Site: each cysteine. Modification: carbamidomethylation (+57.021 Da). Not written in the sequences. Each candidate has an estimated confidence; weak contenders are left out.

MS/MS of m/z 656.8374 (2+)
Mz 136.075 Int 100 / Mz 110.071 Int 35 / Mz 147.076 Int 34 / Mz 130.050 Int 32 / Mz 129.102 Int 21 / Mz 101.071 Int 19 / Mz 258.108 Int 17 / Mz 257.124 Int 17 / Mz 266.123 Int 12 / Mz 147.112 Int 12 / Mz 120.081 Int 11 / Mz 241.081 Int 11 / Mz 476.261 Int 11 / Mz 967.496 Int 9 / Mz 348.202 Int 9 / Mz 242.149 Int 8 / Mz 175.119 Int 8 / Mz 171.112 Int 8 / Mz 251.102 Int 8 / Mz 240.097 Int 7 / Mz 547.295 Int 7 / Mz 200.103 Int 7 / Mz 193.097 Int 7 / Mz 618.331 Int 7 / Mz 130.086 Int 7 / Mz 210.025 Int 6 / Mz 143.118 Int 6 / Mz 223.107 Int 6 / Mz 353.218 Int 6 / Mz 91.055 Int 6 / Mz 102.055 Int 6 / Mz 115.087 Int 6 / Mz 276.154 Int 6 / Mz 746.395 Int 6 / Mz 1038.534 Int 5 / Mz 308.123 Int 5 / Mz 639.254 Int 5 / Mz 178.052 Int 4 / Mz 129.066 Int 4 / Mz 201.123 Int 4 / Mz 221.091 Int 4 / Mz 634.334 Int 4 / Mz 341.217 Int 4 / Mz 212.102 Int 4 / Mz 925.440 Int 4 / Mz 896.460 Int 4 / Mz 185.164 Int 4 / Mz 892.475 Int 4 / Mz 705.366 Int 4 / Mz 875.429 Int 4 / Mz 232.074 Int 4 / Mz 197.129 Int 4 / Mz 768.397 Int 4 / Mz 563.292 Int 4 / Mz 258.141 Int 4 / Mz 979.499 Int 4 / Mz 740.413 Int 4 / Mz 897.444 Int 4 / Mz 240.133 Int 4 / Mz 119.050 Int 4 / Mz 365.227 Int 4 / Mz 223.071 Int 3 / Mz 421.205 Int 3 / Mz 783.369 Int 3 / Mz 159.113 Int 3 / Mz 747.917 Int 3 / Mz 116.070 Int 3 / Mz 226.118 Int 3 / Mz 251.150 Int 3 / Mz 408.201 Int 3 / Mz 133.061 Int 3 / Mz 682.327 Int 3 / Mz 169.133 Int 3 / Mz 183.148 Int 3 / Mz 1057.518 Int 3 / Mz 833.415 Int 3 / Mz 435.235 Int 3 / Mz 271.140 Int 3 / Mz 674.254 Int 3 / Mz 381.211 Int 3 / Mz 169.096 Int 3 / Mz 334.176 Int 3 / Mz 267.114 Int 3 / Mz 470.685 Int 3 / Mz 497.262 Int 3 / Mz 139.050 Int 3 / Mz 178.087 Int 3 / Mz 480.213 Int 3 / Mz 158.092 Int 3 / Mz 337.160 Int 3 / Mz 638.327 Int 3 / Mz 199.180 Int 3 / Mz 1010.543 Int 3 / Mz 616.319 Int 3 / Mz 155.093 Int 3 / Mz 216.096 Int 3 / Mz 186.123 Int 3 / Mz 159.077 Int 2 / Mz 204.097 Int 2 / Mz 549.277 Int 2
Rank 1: LGYSPLHQAAQQ [confident, 99%]
Mods: none; Elemental formula: C58H89N17O18; Precursor mass error: +2.4 ppm; Explained intensity: 53%; Cleavages seen: 9 of 11; Measured neutral mass: 1311.660 Da; Peptide ends: one end was not made by the enzyme; Residues the ladder does not order: L1-G2, P5-L6
Fragment ions:
- Imm-Q, 101.071
- Imm-H, 110.071
- y1-H2O, 129.066
- y1-NH3, 130.050
- Imm-Y, 136.075
- a2, 143.118
- y1, 147.076
- b2, 171.112
- y2-H2O, 257.124
- y2-NH3, 258.108
- int QAA, 271.140
- int GYS, 308.123
- b3, 334.176
- int HQA, 337.160
- int PLH, 348.202
- int HQAA, 408.201
- b4, 421.205
- int SPLH, 435.235
- int PLHQ, 476.261
- int PLHQA, 547.295
- int PLHQAA, 618.331
- y6, 682.327
- b7, 768.397
- y8-NH3, 875.429
- y8, 892.475
- b8, 896.460
- b9, 967.496
- y9, 979.499
- a10, 1010.543
- b10, 1038.534

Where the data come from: The digest was prepared with trypsin. Instrument = Q Exactive HF; fragmentation = HCD.